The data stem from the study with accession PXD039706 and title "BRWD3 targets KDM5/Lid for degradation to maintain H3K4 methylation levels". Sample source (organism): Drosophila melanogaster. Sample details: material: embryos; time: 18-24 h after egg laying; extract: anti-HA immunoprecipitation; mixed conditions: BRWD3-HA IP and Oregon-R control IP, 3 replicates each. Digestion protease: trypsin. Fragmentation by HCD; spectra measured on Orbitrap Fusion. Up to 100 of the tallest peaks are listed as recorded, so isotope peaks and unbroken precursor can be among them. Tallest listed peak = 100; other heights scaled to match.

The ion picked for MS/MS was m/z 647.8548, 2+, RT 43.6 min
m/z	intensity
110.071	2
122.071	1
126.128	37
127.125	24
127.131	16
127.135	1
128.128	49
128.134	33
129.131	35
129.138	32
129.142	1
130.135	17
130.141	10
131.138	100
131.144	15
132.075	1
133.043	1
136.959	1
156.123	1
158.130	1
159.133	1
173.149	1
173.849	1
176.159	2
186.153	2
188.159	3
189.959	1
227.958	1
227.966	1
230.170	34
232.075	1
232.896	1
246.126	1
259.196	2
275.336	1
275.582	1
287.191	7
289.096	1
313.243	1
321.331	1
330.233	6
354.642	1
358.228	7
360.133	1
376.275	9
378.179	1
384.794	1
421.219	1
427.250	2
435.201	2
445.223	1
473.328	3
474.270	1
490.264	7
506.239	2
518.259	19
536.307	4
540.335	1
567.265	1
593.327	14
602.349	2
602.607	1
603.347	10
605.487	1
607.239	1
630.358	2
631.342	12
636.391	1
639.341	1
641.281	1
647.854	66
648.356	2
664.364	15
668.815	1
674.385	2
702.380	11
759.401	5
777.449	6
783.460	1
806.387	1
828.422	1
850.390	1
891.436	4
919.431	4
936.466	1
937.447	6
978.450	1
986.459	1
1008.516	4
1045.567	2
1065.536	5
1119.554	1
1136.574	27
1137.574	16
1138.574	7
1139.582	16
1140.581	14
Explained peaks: 376.275 y1 +K[TMT6plex]; 536.307 y2 +C[Carbamidomethyl]; 593.327 y3 +G; 664.364 y4 +A; 777.449 y5 +I; 1008.516 y7 +AC[Carbamidomethyl]; 287.191 b1 +[TMT6plex]-G; 358.228 b2 +A; 518.259 b3 +C[Carbamidomethyl]; 631.342 b4 +I; 702.380 b5 +A; 759.401 b6 +G; 919.431 b7 +C[Carbamidomethyl]; 259.196 a1; 330.233 a2; 490.264 a3; 603.347 a4; 674.385 a5; 891.436 a7; 639.341 p-NH3^2; 647.854 p^2; 232.075 AC[Carbamidomethyl] internal; 289.096 AGC[Carbamidomethyl] internal; 133.043 imm. C(cam); 230.170 whole tag; 126.128 reporter ion; 127.125 reporter ion; 127.131 reporter ion; 127.135 reporter ion; 128.128 reporter ion; 128.134 reporter ion; 129.131 reporter ion; 129.138 reporter ion; 129.142 reporter ion; 130.135 reporter ion; 130.141 reporter ion; 131.138 reporter ion; 131.144 reporter ion; 648.356 p^2 iso1
Interpretation: [TMT6plex]-GAC[Carbamidomethyl]IAGC[Carbamidomethyl]K[TMT6plex] (almost certain)
Mods: a TMT 6/10/11-plex tag on the N-terminus, carbamidomethylation on C3, carbamidomethylation on C7 and a TMT 6/10/11-plex tag on K8
Molecular formula: C48[13C]8H97N13[15N]2O15S2
Calculated mass: 1293.6939 Da
Intensity explained: 81%
Backbone bonds with an ion: 7 of 7
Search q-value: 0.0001
Measured neutral mass: 1293.695 Da
Residues whose order the peaks leave open: none